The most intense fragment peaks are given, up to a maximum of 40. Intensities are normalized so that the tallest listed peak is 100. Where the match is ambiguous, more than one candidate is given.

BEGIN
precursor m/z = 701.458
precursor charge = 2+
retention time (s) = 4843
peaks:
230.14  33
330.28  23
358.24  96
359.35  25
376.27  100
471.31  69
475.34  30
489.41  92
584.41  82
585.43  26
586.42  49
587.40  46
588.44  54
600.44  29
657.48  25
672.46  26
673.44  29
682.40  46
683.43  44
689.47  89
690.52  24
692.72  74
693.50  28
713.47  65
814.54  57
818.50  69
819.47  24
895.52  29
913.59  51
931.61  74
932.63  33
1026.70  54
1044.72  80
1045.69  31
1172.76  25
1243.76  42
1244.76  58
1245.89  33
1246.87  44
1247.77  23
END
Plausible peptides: {"[TMT6plex]-QLLETVLK[TMT6plex]": "99%"}
Mods: a TMT 6/10/11-plex tag on the N-terminus and a TMT 6/10/11-plex tag on K8 | Calculated monoisotopic mass: 1400.9008 Da | Neutral mass: 1400.901 Da
Ions assigned: 330.28 -> a1, 358.24 -> b1, 359.35 -> b1 13C, 376.27 -> y1, 471.31 -> b2, 489.41 -> y2, 584.41 -> b3, 585.43 -> b3 13C, 588.44 -> y3, 672.46 -> y4-NH3, 689.47 -> y4, 690.52 -> y4 13C, 692.72 -> parent-H2O^2, 713.47 -> b4, 814.54 -> b5, 818.50 -> y5, 819.47 -> y5 13C, 895.52 -> b6-H2O, 913.59 -> b6, 931.61 -> y6, 932.63 -> y6 13C, 1026.70 -> b7, 1044.72 -> y7, 1045.69 -> y7 13C

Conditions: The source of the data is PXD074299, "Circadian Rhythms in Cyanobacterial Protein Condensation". Sampled organism(s): Synechococcus elongatus PCC 7942 = FACHB-805. Sample details: strain: PCC 7942; time: dusk; extract: soluble supernatant fraction. Protease for the digest: trypsin. How were the spectra acquired? On Orbitrap Fusion Lumos, using CID. Fragment m/z values are accurate only to about 0.5.